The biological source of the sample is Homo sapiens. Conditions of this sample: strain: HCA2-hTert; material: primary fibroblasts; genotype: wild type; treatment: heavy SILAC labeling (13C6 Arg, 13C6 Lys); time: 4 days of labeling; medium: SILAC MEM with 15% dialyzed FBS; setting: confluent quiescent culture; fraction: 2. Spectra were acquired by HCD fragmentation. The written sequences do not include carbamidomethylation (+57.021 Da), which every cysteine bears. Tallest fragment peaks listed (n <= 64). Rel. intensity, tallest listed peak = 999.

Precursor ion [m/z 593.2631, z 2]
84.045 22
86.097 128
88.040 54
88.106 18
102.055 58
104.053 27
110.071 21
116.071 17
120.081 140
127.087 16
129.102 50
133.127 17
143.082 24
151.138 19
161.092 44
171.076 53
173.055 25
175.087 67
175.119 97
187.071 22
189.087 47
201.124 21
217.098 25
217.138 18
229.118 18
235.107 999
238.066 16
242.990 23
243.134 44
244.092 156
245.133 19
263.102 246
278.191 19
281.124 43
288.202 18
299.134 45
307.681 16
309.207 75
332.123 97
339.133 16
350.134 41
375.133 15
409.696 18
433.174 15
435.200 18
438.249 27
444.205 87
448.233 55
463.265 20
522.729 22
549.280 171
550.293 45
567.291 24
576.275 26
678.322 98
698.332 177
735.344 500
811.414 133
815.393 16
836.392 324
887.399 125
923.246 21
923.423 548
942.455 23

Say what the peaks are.
175.119 y1
288.202 y2
448.233 y3
549.280 y4
678.322 y5
735.344 y6
836.392 y7
923.423 y8
263.102 b2
350.134 b3
409.696 y7-H2O(2+)
332.123 b3-H2O
433.174 b4-H2O
88.040 a1
235.107 a2
161.092 internal ST-CO
171.076 internal ST-H2O
187.071 internal GE
189.087 internal ST
84.045 E-H2O immonium
86.097 L/I immonium
102.055 E immonium
120.081 F immonium

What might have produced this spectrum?
DFSTGETCIR (99%)

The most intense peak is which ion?
It is a2 at m/z 235.107: the first 2 residues (DF), charge 1+, minus CO.